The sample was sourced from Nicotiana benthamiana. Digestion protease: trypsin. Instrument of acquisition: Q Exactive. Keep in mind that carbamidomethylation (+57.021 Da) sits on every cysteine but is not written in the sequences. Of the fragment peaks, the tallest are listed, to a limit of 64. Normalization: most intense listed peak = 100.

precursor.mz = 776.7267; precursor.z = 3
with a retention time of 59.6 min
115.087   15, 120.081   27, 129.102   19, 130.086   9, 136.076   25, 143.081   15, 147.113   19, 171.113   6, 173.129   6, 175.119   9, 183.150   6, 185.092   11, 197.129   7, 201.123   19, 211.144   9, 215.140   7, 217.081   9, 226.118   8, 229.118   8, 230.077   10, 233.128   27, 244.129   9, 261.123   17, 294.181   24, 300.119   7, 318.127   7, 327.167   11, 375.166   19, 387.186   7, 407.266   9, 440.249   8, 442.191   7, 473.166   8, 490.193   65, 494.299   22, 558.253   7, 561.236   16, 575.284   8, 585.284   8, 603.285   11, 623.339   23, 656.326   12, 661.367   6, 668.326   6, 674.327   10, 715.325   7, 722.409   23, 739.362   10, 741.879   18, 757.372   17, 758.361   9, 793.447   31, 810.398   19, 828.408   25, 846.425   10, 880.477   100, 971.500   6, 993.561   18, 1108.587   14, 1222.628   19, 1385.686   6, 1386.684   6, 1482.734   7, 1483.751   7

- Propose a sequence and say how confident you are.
  AATTDTLTAPYNDISAVESLFK, high

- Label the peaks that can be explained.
  115.087 = a2 | 120.081 = Imm-F | 129.102 = y1-18 | 130.086 = y1-17 | 136.076 = Imm-Y | 143.081 = b2 | 147.113 = y1 | 171.113 = int. AV | 173.129 = int. IS-28 | 197.129 = int. TL-18 | 201.123 = int. IS | 215.140 = int. TL | 217.081 = int. TD | 226.118 = b3-18 | 229.118 = int. DI | 230.077 = int. ND | 233.128 = int. PY-28 | 244.129 = b3 | 261.123 = int. PY | 294.181 = y2 | 300.119 = int. TTD-18 | 318.127 = int. TTD | 327.167 = b4-18 | 375.166 = int. PYN | 387.186 = int. DISA | 407.266 = y3 | 442.191 = b5-18 | 490.193 = int. PYND | 494.299 = y4 | 623.339 = y5 | 656.326 = b7-18 | 674.327 = b7 | 722.409 = y6 | 741.879 = y13^2 | 757.372 = b8-18 | 793.447 = y7 | 828.408 = b9-18 | 846.425 = b9 | 880.477 = y8 | 993.561 = y9 | 1108.587 = y10 | 1222.628 = y11 | 1385.686 = y12 | 1386.684 = y12 iso1 | 1482.734 = y13